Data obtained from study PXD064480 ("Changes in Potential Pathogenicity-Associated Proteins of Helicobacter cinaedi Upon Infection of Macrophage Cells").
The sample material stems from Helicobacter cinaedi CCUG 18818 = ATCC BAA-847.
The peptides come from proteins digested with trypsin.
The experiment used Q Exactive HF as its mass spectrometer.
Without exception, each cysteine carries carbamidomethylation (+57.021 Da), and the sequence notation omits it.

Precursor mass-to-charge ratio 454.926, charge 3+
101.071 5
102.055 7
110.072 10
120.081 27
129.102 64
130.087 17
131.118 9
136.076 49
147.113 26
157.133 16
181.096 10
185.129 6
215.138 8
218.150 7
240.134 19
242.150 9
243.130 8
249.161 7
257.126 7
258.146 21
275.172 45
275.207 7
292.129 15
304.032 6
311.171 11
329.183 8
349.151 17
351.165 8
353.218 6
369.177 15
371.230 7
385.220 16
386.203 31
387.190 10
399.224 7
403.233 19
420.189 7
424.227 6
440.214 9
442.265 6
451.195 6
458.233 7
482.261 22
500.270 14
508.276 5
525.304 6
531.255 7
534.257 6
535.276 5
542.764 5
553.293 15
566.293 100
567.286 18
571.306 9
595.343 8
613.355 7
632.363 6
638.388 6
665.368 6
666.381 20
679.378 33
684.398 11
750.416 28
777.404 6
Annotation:
101.071,imm. Q
102.055,a1
129.102,y1-H2O
130.087,y1-NH3
136.076,imm. Y
147.113,y1
157.133,int LA-CO
185.129,int LA
218.150,y2
240.134,b2-H2O
257.126,int QGA
258.146,b2
275.172,y3
292.129,int YQ
349.151,int YQG
353.218,int KEI-H2O
369.177,b3-H2O
371.230,int KEI
385.220,y4-H2O
386.203,y4-NH3
387.190,b3
403.233,y4
420.189,int YQGA
482.261,b4-H2O
500.270,b4
566.293,y5
595.343,b5-H2O
613.355,b5
666.381,b6-H2O
679.378,y6
684.398,b6
750.416,y7
Putative IDs:
1) EKEILAIYQGAK (confidence 0.99)
Elemental formula: C62H103N15O19
Theoretical neutral mass: 1361.7555 Da
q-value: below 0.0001
Protein match: ATP-dependent metallopeptidase HflB (ftsH_1, A0AAI8MNX5)
Residues: 411-422
Organism: Helicobacter cinaedi
Neutral mass: 1361.756 Da
Order not fixed by the main ion series: E1-K2